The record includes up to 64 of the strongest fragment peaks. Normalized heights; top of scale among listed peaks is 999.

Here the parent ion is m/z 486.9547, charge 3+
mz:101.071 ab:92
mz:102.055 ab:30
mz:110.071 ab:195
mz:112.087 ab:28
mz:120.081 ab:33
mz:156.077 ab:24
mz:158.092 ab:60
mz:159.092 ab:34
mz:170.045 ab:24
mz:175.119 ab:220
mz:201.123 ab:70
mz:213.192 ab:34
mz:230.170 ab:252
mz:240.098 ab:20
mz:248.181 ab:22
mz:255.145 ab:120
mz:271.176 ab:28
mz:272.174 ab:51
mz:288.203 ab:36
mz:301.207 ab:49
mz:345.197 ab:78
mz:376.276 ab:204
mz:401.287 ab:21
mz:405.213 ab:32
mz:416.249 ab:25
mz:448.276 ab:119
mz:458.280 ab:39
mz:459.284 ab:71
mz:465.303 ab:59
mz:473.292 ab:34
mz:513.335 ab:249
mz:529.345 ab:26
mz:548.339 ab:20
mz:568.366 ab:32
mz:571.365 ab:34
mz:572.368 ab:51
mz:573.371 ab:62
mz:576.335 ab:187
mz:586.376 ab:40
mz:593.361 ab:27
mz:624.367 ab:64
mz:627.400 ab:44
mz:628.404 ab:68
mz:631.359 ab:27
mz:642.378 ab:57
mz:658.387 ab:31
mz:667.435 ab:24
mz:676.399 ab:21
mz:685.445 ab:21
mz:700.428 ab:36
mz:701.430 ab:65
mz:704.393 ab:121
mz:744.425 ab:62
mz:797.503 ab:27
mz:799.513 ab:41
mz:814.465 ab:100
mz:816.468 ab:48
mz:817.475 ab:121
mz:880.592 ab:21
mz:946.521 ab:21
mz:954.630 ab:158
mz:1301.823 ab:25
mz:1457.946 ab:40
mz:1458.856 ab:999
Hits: {"(+229.16)-AFQQLEHK(+229.16)": "99%"}
Modifications: a TMT 6/10/11-plex tag on the N-terminus and a TMT 6/10/11-plex tag on K8
Chemical formula: C61[13C]8H109N15[15N]2O17
Explained intensity: 56%
Cleavages seen: 7 of 7
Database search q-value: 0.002
Protein match: Testis-specific Y-encoded-like protein 1 (TSPYL1, Q9H0U9)
Measured neutral mass: 1457.842 Da
Fragment ions:
* 101.071 = imm Q
* 102.055 = imm E
* 110.071 = imm H
* 120.081 = imm F
* 230.170 = whole tag
* 301.207 = b1
* 376.276 = y1
* 448.276 = b2
* 513.335 = y2
* 548.339 = a3
* 576.335 = b3
* 624.367 = y3-18
* 642.378 = y3
* 676.399 = a4
* 704.393 = b4
* 817.475 = b5
* 946.521 = b6
* 1458.856 = prec

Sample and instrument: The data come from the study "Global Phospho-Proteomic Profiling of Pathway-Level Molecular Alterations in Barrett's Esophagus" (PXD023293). Sample from Homo sapiens. The sample: material: esophageal biopsy; multiplexed: Barrett's esophagus, paired adjacent normal and non-Barrett's control biopsies. Proteins were proteolysed with trypsin. The mass spectrometer was Q Exactive HF-X. Charge deconvolution was applied to those fragments whose charge was readable.